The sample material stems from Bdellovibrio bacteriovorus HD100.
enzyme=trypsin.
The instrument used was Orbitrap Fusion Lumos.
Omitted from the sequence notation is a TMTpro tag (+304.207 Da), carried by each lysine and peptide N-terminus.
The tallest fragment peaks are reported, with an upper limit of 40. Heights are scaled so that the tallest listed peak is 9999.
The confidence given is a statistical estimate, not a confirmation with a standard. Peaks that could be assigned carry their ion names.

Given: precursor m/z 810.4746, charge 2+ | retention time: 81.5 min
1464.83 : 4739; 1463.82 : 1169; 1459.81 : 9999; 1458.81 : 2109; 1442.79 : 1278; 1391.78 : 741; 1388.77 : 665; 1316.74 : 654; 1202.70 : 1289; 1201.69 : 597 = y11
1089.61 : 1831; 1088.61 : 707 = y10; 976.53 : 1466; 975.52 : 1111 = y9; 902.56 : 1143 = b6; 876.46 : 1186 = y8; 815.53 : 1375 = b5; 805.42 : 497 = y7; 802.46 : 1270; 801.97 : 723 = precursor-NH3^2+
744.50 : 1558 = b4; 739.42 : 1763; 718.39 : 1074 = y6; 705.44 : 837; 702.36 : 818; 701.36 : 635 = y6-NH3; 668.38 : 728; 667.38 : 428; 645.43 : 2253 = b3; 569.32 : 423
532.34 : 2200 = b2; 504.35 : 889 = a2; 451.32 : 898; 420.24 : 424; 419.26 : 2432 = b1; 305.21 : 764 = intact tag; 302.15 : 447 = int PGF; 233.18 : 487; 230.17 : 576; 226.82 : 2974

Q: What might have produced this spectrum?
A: NLLVASPGFLER 99%

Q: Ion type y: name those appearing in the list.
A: y6, y7, y8, y9, y10 and y11.

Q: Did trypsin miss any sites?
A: There are none.

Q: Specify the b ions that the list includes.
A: b1, b2, b3, b4, b5 and b6.

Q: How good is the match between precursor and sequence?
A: The mass error is -1.3 ppm, as the calculated m/z is 810.4756.